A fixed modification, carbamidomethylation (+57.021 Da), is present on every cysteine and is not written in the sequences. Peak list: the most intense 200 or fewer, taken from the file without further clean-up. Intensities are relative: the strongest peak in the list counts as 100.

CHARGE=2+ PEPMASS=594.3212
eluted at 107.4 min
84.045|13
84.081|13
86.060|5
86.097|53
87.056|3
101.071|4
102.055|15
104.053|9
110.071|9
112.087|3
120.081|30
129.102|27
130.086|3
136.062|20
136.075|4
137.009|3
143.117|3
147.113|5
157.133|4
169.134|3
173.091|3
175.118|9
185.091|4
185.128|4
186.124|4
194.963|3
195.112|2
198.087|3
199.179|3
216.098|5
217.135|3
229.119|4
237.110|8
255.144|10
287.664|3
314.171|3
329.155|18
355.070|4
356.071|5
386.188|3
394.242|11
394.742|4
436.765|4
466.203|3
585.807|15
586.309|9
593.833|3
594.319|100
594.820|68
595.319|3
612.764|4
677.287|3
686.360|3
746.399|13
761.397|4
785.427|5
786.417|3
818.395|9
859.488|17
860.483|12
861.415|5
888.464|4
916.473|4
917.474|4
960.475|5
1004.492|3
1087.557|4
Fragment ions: immonium L/I 86.097 | immonium M 104.053 | immonium R-NH3 112.087 | immonium F 120.081 | y1 175.118 | int(DL) 229.119 | y2-NH3 255.144 | b3 329.155 | y3-NH3 386.188 | p-NH3++ 585.807 | p-NH3++ M+1 586.309 | p++ 594.319 | p++ M+1 594.820 | p++ M+2 595.319 | b6 686.360 | y6 746.399 | b7 785.427 | y7 859.488 | b8 916.473 | b8 M+1 917.474
ID: RGDLPFVMPR
Estimated confidence: 99%
Molecular formula: C53H86N16O13S | Precursor error: -0.2 ppm | Matched intensity: 58% | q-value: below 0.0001 | Observed mass: 1186.628 Da | Order taken from the database: R1-D3, P5-F6

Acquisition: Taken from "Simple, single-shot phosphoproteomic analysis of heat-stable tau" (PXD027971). Organisms in this study: Macaca mulatta and Rattus norvegicus. Experimental condition: material: dorsolateral prefrontal cortex; time: 7 years of age; age group: young; extract: heat-stable fraction, total lysate (unenriched). Enzyme used for proteolysis: trypsin. The measurements were made on Q Exactive.